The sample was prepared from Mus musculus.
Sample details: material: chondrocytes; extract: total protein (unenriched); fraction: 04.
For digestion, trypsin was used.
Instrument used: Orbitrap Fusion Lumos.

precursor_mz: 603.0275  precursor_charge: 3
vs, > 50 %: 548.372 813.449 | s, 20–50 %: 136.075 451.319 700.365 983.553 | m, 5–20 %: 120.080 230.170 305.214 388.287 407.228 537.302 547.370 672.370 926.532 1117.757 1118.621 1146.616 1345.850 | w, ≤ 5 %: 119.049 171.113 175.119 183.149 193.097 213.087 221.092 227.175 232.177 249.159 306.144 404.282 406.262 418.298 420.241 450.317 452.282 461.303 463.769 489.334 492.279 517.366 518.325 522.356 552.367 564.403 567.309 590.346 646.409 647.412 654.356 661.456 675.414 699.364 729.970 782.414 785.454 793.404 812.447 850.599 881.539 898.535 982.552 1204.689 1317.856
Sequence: [+304.2071]-TMYLLGYIPK[+304.2071]
Confidence: very high
Modifications: a TMTpro tag on the N-terminus and a TMTpro tag on K10
Precursor mass error: -0.2 ppm
Intensity explained: 77%
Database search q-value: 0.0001
Neutral mass: 1806.061 Da
Residues whose order the peaks leave open: none
Fragment assignments: 136.08 [imm Y] | 171.11 [int. LG] | 193.10 [int. GY-CO] | 221.09 [int. GY] | 227.18 [int. LL] | 305.21 [cleaved tag] | 406.26 [b1] | 451.32 [y1] | 537.30 [b2] | 548.37 [y2] | 661.46 [y3] | 672.37 [a3] | 700.37 [b3] | 785.45 [a4] | 813.45 [b4] | 881.54 [y5] | 898.54 [a5] | 926.53 [b5] | 983.55 [b6] | 1118.62 [a7] | 1146.62 [b7]